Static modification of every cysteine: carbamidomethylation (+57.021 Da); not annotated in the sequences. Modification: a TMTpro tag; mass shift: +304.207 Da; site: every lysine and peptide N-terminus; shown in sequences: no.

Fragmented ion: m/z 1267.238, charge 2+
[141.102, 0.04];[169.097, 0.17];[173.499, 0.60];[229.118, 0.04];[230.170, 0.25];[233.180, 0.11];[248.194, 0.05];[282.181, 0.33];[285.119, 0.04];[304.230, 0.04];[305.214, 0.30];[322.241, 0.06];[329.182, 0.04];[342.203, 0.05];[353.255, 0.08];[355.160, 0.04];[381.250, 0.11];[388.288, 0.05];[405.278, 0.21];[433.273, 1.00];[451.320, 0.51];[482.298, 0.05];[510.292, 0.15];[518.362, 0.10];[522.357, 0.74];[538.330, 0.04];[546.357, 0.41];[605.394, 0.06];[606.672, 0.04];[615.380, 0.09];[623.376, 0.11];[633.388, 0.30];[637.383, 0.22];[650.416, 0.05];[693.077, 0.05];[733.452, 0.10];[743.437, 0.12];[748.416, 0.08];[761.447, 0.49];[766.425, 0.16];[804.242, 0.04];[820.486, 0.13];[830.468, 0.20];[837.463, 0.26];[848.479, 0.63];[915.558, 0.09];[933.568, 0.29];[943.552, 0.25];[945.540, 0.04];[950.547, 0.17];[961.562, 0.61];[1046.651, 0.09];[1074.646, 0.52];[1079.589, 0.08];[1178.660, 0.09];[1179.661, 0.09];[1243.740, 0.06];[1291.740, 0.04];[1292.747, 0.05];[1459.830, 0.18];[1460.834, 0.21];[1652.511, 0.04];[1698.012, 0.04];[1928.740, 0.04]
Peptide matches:
- QLSQSLLPAIVELAEDAK, 99%
Modifications: only the fixed ones
Calculated monoisotopic mass: 2532.4660 Da
Explained intensity: 84%
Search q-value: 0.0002
Observed mass: 2532.461 Da
Peak labels: {"451.320": "y(1) +K", "522.357": "y(2) +A", "637.383": "y(3) +D", "766.425": "y(4) +E", "837.463": "y(5) +A", "950.547": "y(6) +L", "1079.589": "y(7) +E", "1178.660": "y(8) +V", "1291.740": "y(9) +I", "1459.830": "y(11) +PA", "433.273": "b(1) +Q", "546.357": "b(2) +L", "633.388": "b(3) +S", "761.447": "b(4) +Q", "848.479": "b(5) +S", "961.562": "b(6) +L", "1074.646": "b(7) +L", "748.416": "y(4)-H2O", "615.380": "b(3)-H2O", "743.437": "b(4)-H2O", "830.468": "b(5)-H2O", "943.552": "b(6)-H2O", "405.278": "a(1)", "518.362": "a(2)", "605.394": "a(3)", "733.452": "a(4)", "820.486": "a(5)", "933.568": "a(6)", "1046.651": "a(7)", "141.102": "int PA-CO", "169.097": "int PA", "229.118": "int VE", "282.181": "int LPA", "329.182": "int LSQ", "342.203": "int IVE", "381.250": "int PAIV", "510.292": "int PAIVE", "623.376": "int PAIVEL", "305.214": "tag ion", "1179.661": "y(8) 13C", "1292.747": "y(9) 13C", "1460.834": "y(11) 13C"}

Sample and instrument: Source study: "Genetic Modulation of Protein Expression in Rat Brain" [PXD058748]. Source organism: Rattus norvegicus. Conditions of this sample: material: whole brain. Protein cleavage by trypsin. Instrument and fragmentation method: Orbitrap Fusion, HCD.